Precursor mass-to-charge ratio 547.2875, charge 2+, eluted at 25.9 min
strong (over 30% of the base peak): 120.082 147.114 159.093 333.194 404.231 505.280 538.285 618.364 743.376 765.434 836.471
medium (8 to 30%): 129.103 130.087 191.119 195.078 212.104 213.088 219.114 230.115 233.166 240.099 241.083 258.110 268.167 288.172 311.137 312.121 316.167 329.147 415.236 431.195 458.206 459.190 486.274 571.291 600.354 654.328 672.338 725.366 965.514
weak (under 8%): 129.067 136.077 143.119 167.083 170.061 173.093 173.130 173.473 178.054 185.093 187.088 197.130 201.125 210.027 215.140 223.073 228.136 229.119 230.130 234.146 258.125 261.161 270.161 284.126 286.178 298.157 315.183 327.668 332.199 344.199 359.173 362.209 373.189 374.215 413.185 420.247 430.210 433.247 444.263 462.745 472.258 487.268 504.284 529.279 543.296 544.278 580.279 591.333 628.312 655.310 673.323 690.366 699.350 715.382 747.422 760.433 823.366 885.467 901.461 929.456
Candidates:
- QEAFLTAWK	firm, 99%
Theoretical neutral mass: 1092.5604 Da
Precursor mass error: +0.0 ppm
Bond coverage: 8 of 8
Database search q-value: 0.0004
Species: Kuenenia stuttgartiensis
Measured neutral mass: 1092.560 Da
Residues the ladder does not order: none
Explained peaks: 120.082 imm. F | 129.103 y1-H2O+ | 130.087 y1-NH3+ | 147.114 y1+ | 159.093 imm. W | 173.093 int TA | 191.119 int AF-CO | 197.130 int LT-H2O | 215.140 int LT | 219.114 int AF | 230.115 a2+ | 230.130 int AW-CO | 233.166 int FL-CO | 240.099 b2-H2O+ | 241.083 b2-NH3+ | 258.110 b2+ | 258.125 int AW | 261.161 int FL | 268.167 int LTA-H2O | 286.178 int LTA | 311.137 b3-H2O+ | 312.121 b3-NH3+ | 315.183 y2-H2O+ | 316.167 y2-NH3+ | 329.147 b3+ | 332.199 int AFL | 333.194 y2+ | 344.199 int FLT-H2O | 359.173 int TAW | 362.209 int FLT | 374.215 y6-H2O++ | 404.231 y3+ | 433.247 int AFLT | 458.206 b4-H2O+ | 459.190 b4-NH3+ | 472.258 int LTAW | 487.268 y4-H2O+ | 505.280 y4+ | 538.285 precursor-H2O++ | 571.291 b5-H2O+ | 600.354 y5-H2O+ | 618.364 y5+ | 672.338 b6-H2O+ | 673.323 b6-NH3+ | 743.376 b7-H2O+ | 747.422 y6-H2O+ | 765.434 y6+ | 836.471 y7+ | 929.456 b8-H2O+ | 965.514 y8+

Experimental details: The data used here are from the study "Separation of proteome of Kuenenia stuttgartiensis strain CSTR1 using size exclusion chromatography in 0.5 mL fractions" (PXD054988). The sample material stems from Candidatus Kuenenia stuttgartensis. Experimental condition: run type: fraction series; strain: CSTR1; material: cell extract; extract: size exclusion fraction F4 (0.5 mL); fraction: F4. The digest was prepared with trypsin. Fragmentation was carried out by HCD, with Orbitrap Fusion as the instrument.